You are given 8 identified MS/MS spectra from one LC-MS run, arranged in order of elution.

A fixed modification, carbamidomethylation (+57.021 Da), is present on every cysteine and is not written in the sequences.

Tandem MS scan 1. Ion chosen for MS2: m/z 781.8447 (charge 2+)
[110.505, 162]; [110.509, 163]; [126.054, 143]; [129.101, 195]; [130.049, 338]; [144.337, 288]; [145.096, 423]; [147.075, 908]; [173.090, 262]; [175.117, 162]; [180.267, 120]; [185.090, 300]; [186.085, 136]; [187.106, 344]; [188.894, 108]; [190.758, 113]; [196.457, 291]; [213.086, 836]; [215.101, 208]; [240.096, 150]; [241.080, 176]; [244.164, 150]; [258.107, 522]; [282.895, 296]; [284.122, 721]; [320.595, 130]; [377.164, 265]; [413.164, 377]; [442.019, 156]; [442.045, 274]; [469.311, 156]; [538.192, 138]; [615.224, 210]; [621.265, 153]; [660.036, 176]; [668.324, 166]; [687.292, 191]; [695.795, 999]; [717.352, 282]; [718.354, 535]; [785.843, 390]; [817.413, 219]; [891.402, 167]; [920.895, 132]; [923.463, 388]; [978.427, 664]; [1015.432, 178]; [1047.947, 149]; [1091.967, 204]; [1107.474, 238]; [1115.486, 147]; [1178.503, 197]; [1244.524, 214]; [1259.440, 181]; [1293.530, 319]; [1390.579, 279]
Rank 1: TAPDAESDGDKVTEQ, probability 99%
Modified residues: none
Molecular formula: C62H99N17O30
Calculated mass: 1561.6744 Da
Explained intensity: 44%
Cleavages seen: 8 of 14
Residues whose order the peaks leave open: T1-A2, D8-V12, T13-E14
Peak identities:
m/z 130.049: y1-NH3+
m/z 145.096: a2+
m/z 147.075: y1+
m/z 173.090: b2+
m/z 258.107: y2-H2O+
m/z 284.122: internal APD
m/z 377.164: y3+
m/z 413.164: internal PDAE
m/z 615.224: internal PDAESD
m/z 695.795: y13++
m/z 891.402: y8+
m/z 978.427: y9+
m/z 1107.474: y10+
m/z 1178.503: y11+
m/z 1293.530: y12+
m/z 1390.579: y13+

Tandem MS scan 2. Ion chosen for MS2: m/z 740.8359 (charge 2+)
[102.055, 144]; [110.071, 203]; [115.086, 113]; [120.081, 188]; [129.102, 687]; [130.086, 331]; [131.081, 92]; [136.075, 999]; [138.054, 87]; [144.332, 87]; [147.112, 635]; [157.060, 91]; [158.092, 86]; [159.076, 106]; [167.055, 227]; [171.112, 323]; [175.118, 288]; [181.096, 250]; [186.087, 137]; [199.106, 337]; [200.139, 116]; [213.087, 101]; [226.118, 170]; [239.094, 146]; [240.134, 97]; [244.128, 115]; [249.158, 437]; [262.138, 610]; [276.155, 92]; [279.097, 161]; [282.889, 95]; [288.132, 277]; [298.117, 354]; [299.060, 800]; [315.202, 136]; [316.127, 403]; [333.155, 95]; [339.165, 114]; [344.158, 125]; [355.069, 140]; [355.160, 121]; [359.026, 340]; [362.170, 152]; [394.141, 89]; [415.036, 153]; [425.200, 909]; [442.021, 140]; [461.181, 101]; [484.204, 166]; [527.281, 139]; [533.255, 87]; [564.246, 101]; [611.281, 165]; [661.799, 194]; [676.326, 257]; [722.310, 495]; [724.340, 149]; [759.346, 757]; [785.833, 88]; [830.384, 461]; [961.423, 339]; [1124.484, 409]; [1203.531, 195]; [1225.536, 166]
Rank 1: GTPTYMAPEQEEK, probability 99%
Modified residues: none
Molecular formula: C63H97N15O24S
Calculated mass: 1479.6552 Da
Explained intensity: 42%
Cleavages seen: 9 of 12
Residues whose order the peaks leave open: G1-T2, P8-E9, Q10-E11
Peak identities:
m/z 102.055: Imm-E
m/z 129.102: y1-H2O+
m/z 130.086: y1-NH3+
m/z 131.081: a2+
m/z 136.075: Imm-Y
m/z 147.112: y1+
m/z 159.076: b2+
m/z 276.155: y2+
m/z 339.165: b4-H2O+
m/z 344.158: internal PTY-H2O
m/z 355.160: internal PEQ
m/z 362.170: internal PTY
m/z 484.204: internal PEQE
m/z 533.255: y4+
m/z 564.246: internal PTYMA
m/z 661.799: y11++
m/z 722.310: b7+
m/z 759.346: y6+
m/z 830.384: y7+
m/z 961.423: y8+
m/z 1124.484: y9+
m/z 1225.536: y10+

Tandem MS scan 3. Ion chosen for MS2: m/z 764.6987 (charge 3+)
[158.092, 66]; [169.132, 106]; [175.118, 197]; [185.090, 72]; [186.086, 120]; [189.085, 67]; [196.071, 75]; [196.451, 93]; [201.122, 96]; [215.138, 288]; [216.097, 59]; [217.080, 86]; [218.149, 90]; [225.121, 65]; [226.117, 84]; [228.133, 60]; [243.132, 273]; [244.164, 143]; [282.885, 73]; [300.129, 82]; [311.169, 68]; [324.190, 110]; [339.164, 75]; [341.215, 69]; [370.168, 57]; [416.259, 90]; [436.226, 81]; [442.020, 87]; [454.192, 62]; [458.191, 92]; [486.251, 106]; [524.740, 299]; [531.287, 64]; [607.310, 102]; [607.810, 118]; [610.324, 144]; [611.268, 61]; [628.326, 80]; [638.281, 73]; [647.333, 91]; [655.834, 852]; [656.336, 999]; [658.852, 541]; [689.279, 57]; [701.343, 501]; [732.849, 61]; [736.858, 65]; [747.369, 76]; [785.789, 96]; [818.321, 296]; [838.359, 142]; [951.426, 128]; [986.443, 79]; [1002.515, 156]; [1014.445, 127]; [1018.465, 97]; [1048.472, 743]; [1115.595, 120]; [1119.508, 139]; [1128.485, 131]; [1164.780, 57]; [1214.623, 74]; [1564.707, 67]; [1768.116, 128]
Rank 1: ELVTGGATAAGSSAAPSDTEATEAK, probability 90%
Modified residues: none
Molecular formula: C93H154N26O41
Calculated mass: 2291.0765 Da
Explained intensity: 25%
Cleavages seen: 6 of 24
Residues whose order the peaks leave open: E1-L2, V3-A7, T8-A14, S17-E23, A24-K25
Peak identities:
m/z 186.086: internal GGA
m/z 201.122: y2-NH3+
m/z 215.138: a2+
m/z 216.097: internal TGG
m/z 218.149: y2+
m/z 225.121: b2-H2O+
m/z 243.132: b2+
m/z 324.190: b3-H2O+
m/z 524.740: y10++
m/z 628.326: b7+
m/z 951.426: y9+
m/z 1048.472: y10+
m/z 1119.508: y11+

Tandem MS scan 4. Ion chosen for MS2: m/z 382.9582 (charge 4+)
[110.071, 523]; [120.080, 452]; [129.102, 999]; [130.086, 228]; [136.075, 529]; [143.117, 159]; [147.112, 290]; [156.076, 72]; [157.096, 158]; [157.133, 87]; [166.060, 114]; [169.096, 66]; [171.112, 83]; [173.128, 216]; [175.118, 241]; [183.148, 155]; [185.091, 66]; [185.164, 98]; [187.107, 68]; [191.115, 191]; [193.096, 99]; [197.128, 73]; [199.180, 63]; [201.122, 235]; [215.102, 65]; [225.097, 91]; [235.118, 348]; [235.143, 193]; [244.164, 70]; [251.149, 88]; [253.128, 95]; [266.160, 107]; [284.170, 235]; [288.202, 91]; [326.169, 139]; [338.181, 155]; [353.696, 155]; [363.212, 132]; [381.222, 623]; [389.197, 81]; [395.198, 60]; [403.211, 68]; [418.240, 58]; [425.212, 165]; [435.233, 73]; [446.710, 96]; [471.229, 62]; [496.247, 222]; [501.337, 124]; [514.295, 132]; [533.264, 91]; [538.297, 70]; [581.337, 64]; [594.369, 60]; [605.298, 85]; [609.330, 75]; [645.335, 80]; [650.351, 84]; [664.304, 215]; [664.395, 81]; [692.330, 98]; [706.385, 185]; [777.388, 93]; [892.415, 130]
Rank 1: LSLHSPTSPIDPHK, probability 99%
Modified residues: none
Molecular formula: C68H109N19O21
Calculated mass: 1527.8045 Da
Explained intensity: 49%
Cleavages seen: 8 of 13
Residues whose order the peaks leave open: L1-S2, L3-S5, P6-S8
Peak identities:
m/z 110.071: Imm-H
m/z 129.102: y1-H2O+
m/z 130.086: y1-NH3+
m/z 147.112: y1+
m/z 173.128: a2+
m/z 191.115: y3++
m/z 201.122: b2+
m/z 266.160: y2-H2O+
m/z 284.170: y2+
m/z 326.169: internal PID
m/z 338.181: internal SLH
m/z 353.696: y6++
m/z 363.212: y3-H2O+
m/z 381.222: y3+
m/z 403.211: b8-H2O++
m/z 425.212: internal SLHS
m/z 435.233: internal LHSP
m/z 496.247: y4+
m/z 538.297: b5+
m/z 609.330: y5+
m/z 706.385: y6+

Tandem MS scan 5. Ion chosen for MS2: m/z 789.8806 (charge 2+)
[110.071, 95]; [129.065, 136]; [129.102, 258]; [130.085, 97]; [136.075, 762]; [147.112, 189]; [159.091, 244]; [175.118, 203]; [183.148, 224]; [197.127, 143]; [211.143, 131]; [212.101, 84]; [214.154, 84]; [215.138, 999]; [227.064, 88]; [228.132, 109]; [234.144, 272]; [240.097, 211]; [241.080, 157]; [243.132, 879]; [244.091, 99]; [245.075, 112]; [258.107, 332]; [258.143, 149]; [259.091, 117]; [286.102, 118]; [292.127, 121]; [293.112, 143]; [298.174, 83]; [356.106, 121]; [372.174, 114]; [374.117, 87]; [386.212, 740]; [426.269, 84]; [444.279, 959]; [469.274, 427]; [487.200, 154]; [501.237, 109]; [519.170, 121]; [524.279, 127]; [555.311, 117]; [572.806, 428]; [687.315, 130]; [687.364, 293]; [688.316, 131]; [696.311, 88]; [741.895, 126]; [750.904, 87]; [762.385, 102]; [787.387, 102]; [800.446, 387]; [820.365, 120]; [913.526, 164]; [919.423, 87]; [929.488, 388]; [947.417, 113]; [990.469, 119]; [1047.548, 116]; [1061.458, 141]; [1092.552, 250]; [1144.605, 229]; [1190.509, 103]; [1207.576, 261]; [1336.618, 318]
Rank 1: LEEDYELNEPLSK, probability 99%
Modified residues: none
Molecular formula: C69H107N15O27
Calculated mass: 1577.7461 Da
Explained intensity: 59%
Cleavages seen: 9 of 12
Residues whose order the peaks leave open: L1-E2, N8-E9, P10-L11
Peak identities:
m/z 129.102: y1-H2O+
m/z 130.085: y1-NH3+
m/z 136.075: Imm-Y
m/z 147.112: y1+
m/z 183.148: internal PL-CO
m/z 211.143: internal PL
m/z 215.138: a2+
m/z 227.064: internal ED-H2O
m/z 228.132: internal LN
m/z 234.144: y2+
m/z 241.080: internal EE-H2O
m/z 243.132: b2+
m/z 244.091: internal NE
m/z 245.075: internal ED
m/z 259.091: internal EE
m/z 293.112: internal YE
m/z 298.174: internal PLS
m/z 356.106: internal EED-H2O
m/z 372.174: b3+
m/z 374.117: internal EED
m/z 426.269: y4-H2O+
m/z 444.279: y4+
m/z 487.200: b4+
m/z 555.311: y5-H2O+
m/z 687.364: y6+
m/z 800.446: y7+
m/z 929.488: y8+
m/z 1092.552: y9+
m/z 1207.576: y10+
m/z 1336.618: y11+

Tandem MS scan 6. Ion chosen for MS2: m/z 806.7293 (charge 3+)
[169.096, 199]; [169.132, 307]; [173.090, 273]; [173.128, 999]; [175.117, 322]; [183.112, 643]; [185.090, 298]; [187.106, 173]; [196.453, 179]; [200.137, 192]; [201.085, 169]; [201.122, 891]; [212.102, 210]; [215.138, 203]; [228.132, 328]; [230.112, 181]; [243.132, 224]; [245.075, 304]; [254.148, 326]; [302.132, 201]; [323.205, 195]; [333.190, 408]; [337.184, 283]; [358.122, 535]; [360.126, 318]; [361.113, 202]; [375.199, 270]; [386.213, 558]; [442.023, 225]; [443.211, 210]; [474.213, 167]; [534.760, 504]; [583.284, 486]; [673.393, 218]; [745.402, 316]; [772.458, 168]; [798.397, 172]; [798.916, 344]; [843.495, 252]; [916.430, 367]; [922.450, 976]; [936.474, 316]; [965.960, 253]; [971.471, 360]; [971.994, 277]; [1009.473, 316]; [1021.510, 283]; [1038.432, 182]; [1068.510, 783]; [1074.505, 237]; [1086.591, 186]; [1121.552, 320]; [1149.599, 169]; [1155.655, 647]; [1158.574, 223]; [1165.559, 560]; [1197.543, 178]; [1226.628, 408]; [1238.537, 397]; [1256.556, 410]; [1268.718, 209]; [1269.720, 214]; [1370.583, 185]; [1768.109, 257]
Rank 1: VTAESVDSETAGLHVPEYADSLK, probability 90%
Modified residues: none
Molecular formula: C104H164N26O40
Calculated mass: 2417.1598 Da
Explained intensity: 28%
Cleavages seen: 7 of 22
Residues whose order the peaks leave open: V1-T2, A3-E4, D7-L13, P16-K23
Peak identities:
m/z 173.128: a2+
m/z 183.112: b2-H2O+
m/z 201.122: b2+
m/z 212.102: internal TAG-H2O
m/z 230.112: internal TAG
m/z 254.148: b3-H2O+
m/z 302.132: internal TAE
m/z 916.430: y17++
m/z 922.450: y8+
m/z 965.960: y18++
m/z 1009.473: y19++
m/z 1021.510: y9+
m/z 1158.574: y10+

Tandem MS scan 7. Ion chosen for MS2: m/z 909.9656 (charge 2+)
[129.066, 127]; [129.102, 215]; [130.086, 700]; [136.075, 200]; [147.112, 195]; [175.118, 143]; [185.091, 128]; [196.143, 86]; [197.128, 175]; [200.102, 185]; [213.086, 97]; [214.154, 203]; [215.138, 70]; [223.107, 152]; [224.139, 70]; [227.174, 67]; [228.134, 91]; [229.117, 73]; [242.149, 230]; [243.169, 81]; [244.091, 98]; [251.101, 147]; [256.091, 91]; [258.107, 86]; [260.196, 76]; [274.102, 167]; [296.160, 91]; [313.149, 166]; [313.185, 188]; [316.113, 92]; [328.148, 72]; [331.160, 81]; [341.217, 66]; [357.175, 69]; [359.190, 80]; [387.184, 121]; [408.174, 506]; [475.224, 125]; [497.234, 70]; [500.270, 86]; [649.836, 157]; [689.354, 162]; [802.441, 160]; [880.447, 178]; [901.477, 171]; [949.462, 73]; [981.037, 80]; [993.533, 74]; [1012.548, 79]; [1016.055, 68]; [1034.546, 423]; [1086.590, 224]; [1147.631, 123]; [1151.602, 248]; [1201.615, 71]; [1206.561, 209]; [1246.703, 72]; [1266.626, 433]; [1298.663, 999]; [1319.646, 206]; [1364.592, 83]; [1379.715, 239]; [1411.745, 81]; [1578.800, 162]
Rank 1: ASDLLLEQCASLEELK, probability 90%
Modified residues: only the fixed ones
Molecular formula: C77H131N19O29S
Calculated mass: 1817.9081 Da
Explained intensity: 22%
Cleavages seen: 7 of 15
Residues whose order the peaks leave open: A1-D3, E7-Q8, C9-E14
Peak identities:
m/z 129.102: y1-H2O+
m/z 130.086: y1-NH3+
m/z 147.112: y1+
m/z 243.169: y2-NH3+
m/z 256.091: b3-H2O+
m/z 260.196: y2+
m/z 274.102: b3+
m/z 359.190: a4+
m/z 387.184: b4+
m/z 500.270: b5+
m/z 949.462: y8+
m/z 1206.561: y10+
m/z 1319.646: y11+

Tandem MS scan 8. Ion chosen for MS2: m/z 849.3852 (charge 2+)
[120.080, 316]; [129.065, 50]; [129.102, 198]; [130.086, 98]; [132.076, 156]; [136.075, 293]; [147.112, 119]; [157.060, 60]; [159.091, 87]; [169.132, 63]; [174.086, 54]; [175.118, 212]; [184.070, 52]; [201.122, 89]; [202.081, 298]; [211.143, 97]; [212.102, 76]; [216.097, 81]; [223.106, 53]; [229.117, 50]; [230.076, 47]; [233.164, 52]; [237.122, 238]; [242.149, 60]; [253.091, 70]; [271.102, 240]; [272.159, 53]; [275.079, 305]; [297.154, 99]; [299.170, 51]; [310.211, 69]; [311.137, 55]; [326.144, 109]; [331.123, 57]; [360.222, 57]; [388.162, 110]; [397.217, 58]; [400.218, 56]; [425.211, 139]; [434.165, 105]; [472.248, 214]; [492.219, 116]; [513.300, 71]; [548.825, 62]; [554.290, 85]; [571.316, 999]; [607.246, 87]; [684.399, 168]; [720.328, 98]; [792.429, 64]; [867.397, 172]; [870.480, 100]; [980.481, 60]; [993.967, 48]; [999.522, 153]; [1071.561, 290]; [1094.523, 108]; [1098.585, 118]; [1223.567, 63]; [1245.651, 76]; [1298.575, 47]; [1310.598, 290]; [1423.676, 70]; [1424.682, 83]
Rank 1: NCISENLFIDMADR, probability 99%
Modified residues: only the fixed ones
Molecular formula: C70H112N20O25S2
Calculated mass: 1696.7549 Da
Explained intensity: 26%
Cleavages seen: 10 of 13
Residues whose order the peaks leave open: N1-C2, M11-D13
Peak identities:
m/z 120.080: Imm-F
m/z 175.118: y1+
m/z 275.079: b2+
m/z 331.123: internal SEN
m/z 388.162: b3+
m/z 492.219: y4+
m/z 607.246: y5+
m/z 720.328: y6+
m/z 867.397: y7+
m/z 980.481: y8+
m/z 1094.523: y9+
m/z 1223.567: y10+
m/z 1310.598: y11+
m/z 1423.676: y12+
m/z 1424.682: y12+ isotope
Probable second peptide in the scan: NSSYFVEWIPNNVK (2+, m/z 848.92): y1+ 147.112, b2+ 202.081, y3+ 360.222, y5+ 571.316, y6+ 684.399, y7+ 870.480, y8+ 999.522, y9+ 1098.585, y10+ 1245.651

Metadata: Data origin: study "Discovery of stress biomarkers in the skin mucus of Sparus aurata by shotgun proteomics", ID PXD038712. The origin of the sample is Sparus aurata. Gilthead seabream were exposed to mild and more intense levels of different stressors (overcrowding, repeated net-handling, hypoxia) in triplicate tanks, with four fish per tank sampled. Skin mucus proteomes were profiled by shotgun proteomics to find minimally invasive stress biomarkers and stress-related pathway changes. Sample conditions: material: skin mucus; treatment: hypoxia. Peptides were produced with trypsin as the protease. Tandem mass spectra were obtained on Q Exactive.